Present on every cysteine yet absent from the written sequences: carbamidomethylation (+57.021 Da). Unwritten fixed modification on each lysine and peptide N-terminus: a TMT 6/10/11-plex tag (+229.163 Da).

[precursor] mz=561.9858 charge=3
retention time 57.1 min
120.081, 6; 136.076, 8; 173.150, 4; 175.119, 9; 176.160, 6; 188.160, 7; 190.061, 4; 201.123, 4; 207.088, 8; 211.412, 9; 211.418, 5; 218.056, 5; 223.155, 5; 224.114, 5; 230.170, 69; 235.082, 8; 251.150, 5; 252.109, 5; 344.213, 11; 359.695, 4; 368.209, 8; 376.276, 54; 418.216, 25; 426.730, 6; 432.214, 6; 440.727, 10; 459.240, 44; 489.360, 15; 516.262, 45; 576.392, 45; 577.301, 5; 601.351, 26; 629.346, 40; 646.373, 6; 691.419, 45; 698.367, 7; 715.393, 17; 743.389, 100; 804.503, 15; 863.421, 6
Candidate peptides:
1) NDGLNHLDSLK	99%
Mods: only the fixed ones
Molecular formula: C67[13C]8H124N18[15N]2O23
Calculated mass: 1682.9357 Da
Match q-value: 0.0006
Precursor neutral mass: 1682.936 Da
Cleavage: one end was not made by the enzyme
Order taken from the database: none
Peak identities:
743.389	b5
230.170	intact tag
376.276	y1
691.419	y4
516.262	b3
576.392	y3
459.240	b2
629.346	b4
601.351	a4
715.393	a5
804.503	y5
489.360	y2
344.213	b1
440.727	b6^2+
432.214	b6-NH3^2+
863.421	b6-NH3
251.150	int HL
223.155	int HL-CO
224.114	int NH-CO
252.109	int NH
201.123	int SL

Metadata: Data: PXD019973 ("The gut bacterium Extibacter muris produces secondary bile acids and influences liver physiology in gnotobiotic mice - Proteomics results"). The biological material was derived from Mus musculus. Sample conditions: material: liver. Enzyme: trypsin. Source instrument: Q Exactive HF.